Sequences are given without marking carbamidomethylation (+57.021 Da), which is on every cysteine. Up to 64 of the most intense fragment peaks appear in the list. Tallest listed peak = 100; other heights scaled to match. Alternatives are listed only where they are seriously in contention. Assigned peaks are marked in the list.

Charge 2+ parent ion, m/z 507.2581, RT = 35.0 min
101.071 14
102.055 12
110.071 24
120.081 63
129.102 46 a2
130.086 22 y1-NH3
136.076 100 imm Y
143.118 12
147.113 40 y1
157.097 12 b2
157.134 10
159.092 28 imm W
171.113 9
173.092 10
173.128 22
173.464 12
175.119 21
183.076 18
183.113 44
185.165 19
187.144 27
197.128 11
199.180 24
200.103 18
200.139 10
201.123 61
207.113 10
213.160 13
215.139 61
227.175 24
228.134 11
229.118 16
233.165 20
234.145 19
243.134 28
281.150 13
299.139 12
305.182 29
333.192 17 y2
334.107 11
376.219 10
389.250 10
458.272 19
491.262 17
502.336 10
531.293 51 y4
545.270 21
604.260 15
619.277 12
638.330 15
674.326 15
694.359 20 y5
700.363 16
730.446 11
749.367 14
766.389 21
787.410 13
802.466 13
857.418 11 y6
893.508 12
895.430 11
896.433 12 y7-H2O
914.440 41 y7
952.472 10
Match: VGYYPTWK (very high, 99%)
Formula: C51H68N10O12; Bond coverage: 6 of 7; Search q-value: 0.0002; Stretches of unproven order: P5-T6

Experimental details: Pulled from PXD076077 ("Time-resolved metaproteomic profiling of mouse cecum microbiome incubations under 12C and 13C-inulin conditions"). The protease used was trypsin. The fragmentation method was HCD, and the measurements were made on Orbitrap Fusion.